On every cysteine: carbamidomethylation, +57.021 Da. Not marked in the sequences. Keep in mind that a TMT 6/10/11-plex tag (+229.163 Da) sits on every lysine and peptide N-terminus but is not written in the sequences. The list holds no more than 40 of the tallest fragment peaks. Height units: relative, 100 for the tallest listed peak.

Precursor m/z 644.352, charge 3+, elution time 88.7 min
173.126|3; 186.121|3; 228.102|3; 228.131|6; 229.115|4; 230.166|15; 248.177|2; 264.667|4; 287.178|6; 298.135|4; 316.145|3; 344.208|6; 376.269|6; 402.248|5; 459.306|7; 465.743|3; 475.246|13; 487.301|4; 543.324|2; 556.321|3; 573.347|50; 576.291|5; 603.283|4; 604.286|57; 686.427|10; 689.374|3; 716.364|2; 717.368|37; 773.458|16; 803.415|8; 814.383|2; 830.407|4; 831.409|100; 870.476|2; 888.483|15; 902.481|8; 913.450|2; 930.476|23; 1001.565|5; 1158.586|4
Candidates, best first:
  NMELNVLDSLNT(-18.01)K | fairly high, 90%
Mods: dehydration on T12
Chemical formula: C78[13C]8H145N19[15N]2O26S
Monoisotopic mass: 1930.0599 Da
Intensity explained: 91%
Protein match: AP-3 complex subunit delta-1 (Ap3d1, O54774)
Location: 1009-1021
Organism: Mus musculus
Peak assignments: [(376.27, "y1"), (459.31, "y2"), (573.35, "y3"), (287.18, "y3(2+)"), (686.43, "y4"), (773.46, "y5"), (888.48, "y6"), (1001.57, "y7"), (344.21, "b1"), (475.25, "b2"), (604.29, "b3"), (717.37, "b4"), (831.41, "b5"), (930.48, "b6"), (1158.59, "b8"), (556.32, "y3-NH3"), (870.48, "y6-H2O"), (814.38, "b5-NH3"), (913.45, "b6-NH3"), (576.29, "a3"), (689.37, "a4"), (803.42, "a5"), (902.48, "a6"), (228.13, "int. LN"), (229.12, "int. LD"), (298.14, "int. LDS-H2O"), (316.15, "int. LDS"), (230.17, "whole tag")]

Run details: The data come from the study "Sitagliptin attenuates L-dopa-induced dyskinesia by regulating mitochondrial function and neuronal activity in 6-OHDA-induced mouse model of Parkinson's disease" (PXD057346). The sample under study is from Mus musculus. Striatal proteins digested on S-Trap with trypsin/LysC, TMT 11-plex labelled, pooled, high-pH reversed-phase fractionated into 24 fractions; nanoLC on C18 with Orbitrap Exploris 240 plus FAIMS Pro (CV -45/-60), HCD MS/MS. Experimental condition: run type: fraction series; material: striatum; mixed conditions: vehicle + L-dopa and sitagliptin + L-dopa; fraction: fraction 07. The proteins were cleaved with trypsin. Acquisition details: instrument Orbitrap Exploris 240, fragmentation HCD.